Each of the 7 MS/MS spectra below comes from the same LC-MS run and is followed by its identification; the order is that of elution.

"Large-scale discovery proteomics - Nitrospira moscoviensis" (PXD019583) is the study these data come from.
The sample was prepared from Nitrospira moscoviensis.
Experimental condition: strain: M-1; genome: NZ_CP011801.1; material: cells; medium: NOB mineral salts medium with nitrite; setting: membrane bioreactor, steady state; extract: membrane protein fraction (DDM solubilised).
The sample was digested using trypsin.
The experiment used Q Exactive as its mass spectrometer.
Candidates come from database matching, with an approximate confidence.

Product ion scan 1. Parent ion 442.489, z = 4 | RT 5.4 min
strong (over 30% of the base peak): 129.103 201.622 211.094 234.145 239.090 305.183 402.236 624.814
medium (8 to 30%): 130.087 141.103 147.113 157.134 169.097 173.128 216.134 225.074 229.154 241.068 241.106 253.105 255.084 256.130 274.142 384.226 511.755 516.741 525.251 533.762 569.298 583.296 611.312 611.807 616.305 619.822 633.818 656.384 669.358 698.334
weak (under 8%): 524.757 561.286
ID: NGSQRRHETVTVPASK
Confidence: probable
PTMs: none | Taxon: Nitrospira moscoviensis
Ion assignments:
129.103	y1-18
130.087	y1-17
141.103	internal PA-28
147.113	y1
169.097	internal PA
201.622	y4^2+
216.134	y2-18
234.145	y2
256.130	internal PAS
305.183	y3
384.226	y4-18
402.236	y4
524.757	b9-18^2+
525.251	b5-18
533.762	b9^2+
583.296	b10^2+
624.814	b11-18^2+
633.818	b11^2+

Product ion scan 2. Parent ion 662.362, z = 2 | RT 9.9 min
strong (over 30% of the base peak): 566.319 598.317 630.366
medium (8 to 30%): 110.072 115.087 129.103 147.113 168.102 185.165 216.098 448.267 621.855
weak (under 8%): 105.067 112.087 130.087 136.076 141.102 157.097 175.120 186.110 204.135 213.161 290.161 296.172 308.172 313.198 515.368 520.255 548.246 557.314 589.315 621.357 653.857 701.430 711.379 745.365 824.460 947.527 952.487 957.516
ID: GVRYM[Oxidation]GEVLRK
Confidence: probable
PTMs: oxidation on M5 | Taxon: Nitrospira moscoviensis
Ion assignments:
112.087	imm R-17
129.103	a2
130.087	y1-17
136.076	imm Y
147.113	y1
157.097	b2
296.172	b3-17
313.198	b3
515.368	y4
589.315	b10^2+
630.366	precursor-64^2+
653.857	precursor-17^2+
701.430	y6
745.365	b7-64
947.527	y8-64
957.516	b9-64

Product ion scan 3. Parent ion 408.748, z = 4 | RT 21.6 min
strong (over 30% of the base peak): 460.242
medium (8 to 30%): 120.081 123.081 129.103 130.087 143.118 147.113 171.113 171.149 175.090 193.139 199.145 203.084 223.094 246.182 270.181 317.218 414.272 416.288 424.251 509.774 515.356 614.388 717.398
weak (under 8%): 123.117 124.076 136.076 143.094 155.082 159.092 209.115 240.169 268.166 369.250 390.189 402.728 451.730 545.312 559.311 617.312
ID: RRYASLGDVVVVAVK
Confidence: secure
PTMs: none | Taxon: Nitrospira moscoviensis
Ion assignments:
129.103	y1-18
130.087	y1-17
136.076	imm Y
143.118	internal LG-28
147.113	y1
171.113	internal LG
171.149	internal VV-28
199.145	internal VV
246.182	y2
270.181	internal VVA
317.218	y3
369.250	internal VVVA
402.728	b7^2+
416.288	y4
451.730	b8-17^2+
460.242	b8^2+
509.774	b9^2+
515.356	y5
559.311	b10^2+
617.312	b5-17

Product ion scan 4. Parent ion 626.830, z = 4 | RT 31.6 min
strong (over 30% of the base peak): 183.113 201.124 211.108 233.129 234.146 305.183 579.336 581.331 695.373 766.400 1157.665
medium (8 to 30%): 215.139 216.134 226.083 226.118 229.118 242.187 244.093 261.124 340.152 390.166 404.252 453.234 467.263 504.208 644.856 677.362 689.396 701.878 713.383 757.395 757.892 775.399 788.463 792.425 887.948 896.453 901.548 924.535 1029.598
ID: EVELKNPYENMGAQLVREVASK
Confidence: secure
PTMs: none | Taxon: Nitrospira moscoviensis
Ion assignments:
201.124	a2
211.108	b2-18
216.134	y2-18
226.083	internal EN-18
229.118	b2
233.129	internal PY-28
234.146	y2
242.187	internal LK
244.093	internal EN
261.124	internal PY
305.183	y3
340.152	b3-18
390.166	internal PYE
404.252	y4
453.234	b4-18
504.208	internal NPYE
579.336	y11^2+
581.331	b5-18
644.856	y12^2+
689.396	y6
695.373	b6-18
701.878	y13^2+
713.383	b6
757.395	y14-18^2+
757.892	y14-17^2+
766.400	y14^2+
788.463	y7
792.425	y21^3+
887.948	y16-17^2+
896.453	y16^2+
901.548	y8
1029.598	y9
1157.665	y11

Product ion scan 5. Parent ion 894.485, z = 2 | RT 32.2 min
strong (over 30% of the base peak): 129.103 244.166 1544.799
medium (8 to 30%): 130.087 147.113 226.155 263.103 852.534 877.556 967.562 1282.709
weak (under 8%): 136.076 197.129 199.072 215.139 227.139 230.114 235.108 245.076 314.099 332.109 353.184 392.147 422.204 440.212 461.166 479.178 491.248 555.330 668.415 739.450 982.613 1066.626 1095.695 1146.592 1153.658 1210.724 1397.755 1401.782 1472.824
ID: FDESVDLALRLGIDPK
Confidence: secure
PTMs: none | Taxon: Nitrospira moscoviensis
Ion assignments:
129.103	y1-18
130.087	y1-17
147.113	y1
226.155	y2-18
227.139	y2-17
235.108	a2
244.166	y2
245.076	internal DE
263.103	b2
314.099	internal DES-18
332.109	internal DES
392.147	b3
461.166	b4-18
479.178	b4
982.613	y9
1095.695	y10
1146.592	b10
1210.724	y11
1544.799	b14

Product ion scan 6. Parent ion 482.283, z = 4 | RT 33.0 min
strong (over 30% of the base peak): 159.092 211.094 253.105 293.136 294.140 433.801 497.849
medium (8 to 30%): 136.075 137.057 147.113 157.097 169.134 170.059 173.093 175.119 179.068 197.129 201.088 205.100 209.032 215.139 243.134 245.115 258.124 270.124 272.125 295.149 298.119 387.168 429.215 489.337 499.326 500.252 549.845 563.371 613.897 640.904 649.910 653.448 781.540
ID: IEWAEATMPVLRLIRK
Confidence: probable
PTMs: none | Taxon: Nitrospira moscoviensis
Ion assignments:
147.113	y1
159.092	imm W
215.139	a2
243.134	b2
272.125	internal AEA
387.168	internal EWA
429.215	b3
489.337	y8-17^2+
497.849	y8^2+
500.252	b4
563.371	y9^2+
613.897	y10^2+
640.904	y11-17^2+
781.540	y6-17

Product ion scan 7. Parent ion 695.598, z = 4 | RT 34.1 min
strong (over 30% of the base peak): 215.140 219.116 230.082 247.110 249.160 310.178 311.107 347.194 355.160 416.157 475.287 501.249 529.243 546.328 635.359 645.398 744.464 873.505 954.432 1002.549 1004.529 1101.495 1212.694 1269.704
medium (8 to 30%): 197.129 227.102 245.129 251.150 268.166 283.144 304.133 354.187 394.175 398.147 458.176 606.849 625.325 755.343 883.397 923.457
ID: YDHLPEQAFYM[Oxidation]VGPIEEVVAKAEK
Confidence: secure
PTMs: oxidation on M11 | Taxon: Nitrospira moscoviensis
Ion assignments:
219.116	internal M[Oxidation]V-28
227.102	internal PE
247.110	internal M[Oxidation]V
251.150	internal HL
268.166	internal GPI
304.133	internal M[Oxidation]VG
311.107	internal YM[Oxidation]
347.194	y3
355.160	internal PEQ
398.147	b3-18
416.157	b3
458.176	internal FYM[Oxidation]
475.287	y4
501.249	a4
529.243	b4
546.328	y5
606.849	y11^2+
635.359	y12^2+
645.398	y6
744.464	y7
755.343	b6
873.505	y8
883.397	b7
954.432	b8
1002.549	y9
1101.495	b9
1212.694	y11
1269.704	y12